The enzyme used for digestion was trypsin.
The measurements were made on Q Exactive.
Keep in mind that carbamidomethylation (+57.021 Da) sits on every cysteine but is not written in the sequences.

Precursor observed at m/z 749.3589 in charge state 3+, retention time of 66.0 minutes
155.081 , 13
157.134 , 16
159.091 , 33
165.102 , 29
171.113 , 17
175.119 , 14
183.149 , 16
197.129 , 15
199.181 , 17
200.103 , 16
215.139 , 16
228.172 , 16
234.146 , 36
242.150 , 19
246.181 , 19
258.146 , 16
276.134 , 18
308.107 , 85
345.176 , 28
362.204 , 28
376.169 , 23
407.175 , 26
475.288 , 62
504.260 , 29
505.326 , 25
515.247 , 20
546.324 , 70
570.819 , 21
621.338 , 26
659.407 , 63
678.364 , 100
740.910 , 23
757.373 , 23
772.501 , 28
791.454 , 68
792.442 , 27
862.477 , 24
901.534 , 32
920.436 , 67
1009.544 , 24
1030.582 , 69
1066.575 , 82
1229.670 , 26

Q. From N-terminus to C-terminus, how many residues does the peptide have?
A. 20 amino acid residues.

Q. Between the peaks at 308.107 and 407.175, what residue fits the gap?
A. The step is 99.068; valine (V) has residue mass 99.068 and matches it.

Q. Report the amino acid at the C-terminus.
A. Lysine, i.e. K.

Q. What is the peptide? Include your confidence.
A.
1. FCVSDTENNLGFALGPMFVK (99%)

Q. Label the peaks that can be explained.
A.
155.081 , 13 [?]
157.134 , 16 [?]
159.091 , 33 [?]
165.102 , 29 [?]
171.113 , 17 [?]
175.119 , 14 [?]
183.149 , 16 [?]
197.129 , 15 [y3^2]
199.181 , 17 [?]
200.103 , 16 [?]
215.139 , 16 [?]
228.172 , 16 [y2-H2O]
234.146 , 36 [?]
242.150 , 19 [internal-ALG]
246.181 , 19 [y2]
258.146 , 16 [?]
276.134 , 18 [internal-GFA]
308.107 , 85 [b2]
345.176 , 28 [?]
362.204 , 28 [?]
376.169 , 23 [internal-PMF]
407.175 , 26 [b3]
475.288 , 62 [?]
504.260 , 29 [?]
505.326 , 25 [?]
515.247 , 20 [?]
546.324 , 70 [?]
570.819 , 21 [?]
621.338 , 26 [y5]
659.407 , 63 [?]
678.364 , 100 [y6]
740.910 , 23 [?]
757.373 , 23 [?]
772.501 , 28 [?]
791.454 , 68 [y7]
792.442 , 27 [?]
862.477 , 24 [y8]
901.534 , 32 [?]
920.436 , 67 [y17^2]
1009.544 , 24 [y9]
1030.582 , 69 [?]
1066.575 , 82 [y10]
1229.670 , 26 [?]